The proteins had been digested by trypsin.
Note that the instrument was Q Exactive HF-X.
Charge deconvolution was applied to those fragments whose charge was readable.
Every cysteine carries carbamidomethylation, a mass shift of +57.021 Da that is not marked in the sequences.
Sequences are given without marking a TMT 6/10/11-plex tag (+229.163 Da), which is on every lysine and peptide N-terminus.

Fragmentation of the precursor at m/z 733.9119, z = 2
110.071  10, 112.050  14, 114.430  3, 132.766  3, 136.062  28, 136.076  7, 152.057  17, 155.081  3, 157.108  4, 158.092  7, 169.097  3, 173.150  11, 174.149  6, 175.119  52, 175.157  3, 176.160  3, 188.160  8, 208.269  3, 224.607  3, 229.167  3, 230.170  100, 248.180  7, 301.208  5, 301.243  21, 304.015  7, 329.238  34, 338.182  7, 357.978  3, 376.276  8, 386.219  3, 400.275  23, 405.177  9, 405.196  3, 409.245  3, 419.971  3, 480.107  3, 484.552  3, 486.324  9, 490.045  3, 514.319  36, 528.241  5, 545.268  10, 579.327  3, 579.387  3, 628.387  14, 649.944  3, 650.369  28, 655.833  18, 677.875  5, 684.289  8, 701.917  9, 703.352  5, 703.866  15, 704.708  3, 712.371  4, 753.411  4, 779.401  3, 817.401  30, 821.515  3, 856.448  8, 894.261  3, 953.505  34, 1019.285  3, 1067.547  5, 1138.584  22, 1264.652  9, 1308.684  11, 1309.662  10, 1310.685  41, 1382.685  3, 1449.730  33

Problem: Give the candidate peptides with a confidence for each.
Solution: VANPPLTPASDR (almost certain, 99%)

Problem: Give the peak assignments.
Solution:
175.119 y1
545.268 y5
856.448 y8
953.505 y9
1067.547 y10
1138.584 y11
329.238 b1
400.275 b2
514.319 b3
821.515 b6
157.108 y1-18
158.092 y1-17
528.241 y5-17
301.243 a1
486.324 a3
409.245 PPLT internal
230.170 intact tag

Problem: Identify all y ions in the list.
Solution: y1, y5, y8, y9, y10 and y11.

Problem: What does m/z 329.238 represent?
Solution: At m/z 329.238 the ion is b1, which denotes the first residue (V), charge 1+.